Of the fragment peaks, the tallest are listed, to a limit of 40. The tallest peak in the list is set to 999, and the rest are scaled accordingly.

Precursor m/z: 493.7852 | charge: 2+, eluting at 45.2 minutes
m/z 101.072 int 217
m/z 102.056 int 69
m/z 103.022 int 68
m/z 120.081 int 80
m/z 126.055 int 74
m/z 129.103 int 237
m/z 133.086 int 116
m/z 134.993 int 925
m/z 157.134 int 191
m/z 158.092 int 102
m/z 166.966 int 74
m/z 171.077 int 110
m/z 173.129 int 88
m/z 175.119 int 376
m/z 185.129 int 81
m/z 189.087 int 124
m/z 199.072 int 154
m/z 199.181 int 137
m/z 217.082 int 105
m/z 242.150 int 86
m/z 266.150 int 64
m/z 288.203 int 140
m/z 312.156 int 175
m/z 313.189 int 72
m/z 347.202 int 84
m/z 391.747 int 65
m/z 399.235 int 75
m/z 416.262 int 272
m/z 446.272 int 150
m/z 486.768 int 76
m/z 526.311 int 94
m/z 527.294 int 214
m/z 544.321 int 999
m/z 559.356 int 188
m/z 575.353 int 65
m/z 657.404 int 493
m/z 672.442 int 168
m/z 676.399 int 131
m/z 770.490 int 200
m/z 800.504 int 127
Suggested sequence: ESLIQQLR
Match confidence: 0.99
Alternative assignments: -
Modifications: none; Calculated monoisotopic mass: 985.5556 Da; Precursor mass error: +0.2 ppm; Matched intensity: 54%; Bonds covered: 6 of 7; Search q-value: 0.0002; Neutral mass: 985.556 Da; Order not fixed by the main ion series: E1-S2
Ions assigned: y1 (175.119) | y2 (288.203) | y3 (416.262) | y4 (544.321) | y5 (657.404) | y6 (770.490) | b2 (217.082) | y1-NH3 (158.092) | y3-NH3 (399.235) | y4-H2O (526.311) | y4-NH3 (527.294) | b2-H2O (199.072) | b3-H2O (312.156) | a1 (102.056) | a2 (189.087) | int IQ (242.150) | Imm-Q (101.072)

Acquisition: Organism of origin: Mus musculus. Conditions of this sample: material: embryonic stem cells; silac mix: Tet1 FLAG IP (light) vs empty vector IP (heavy). Proteins were subjected to digestion with trypsin. These are HCD spectra acquired on LTQ Orbitrap Velos.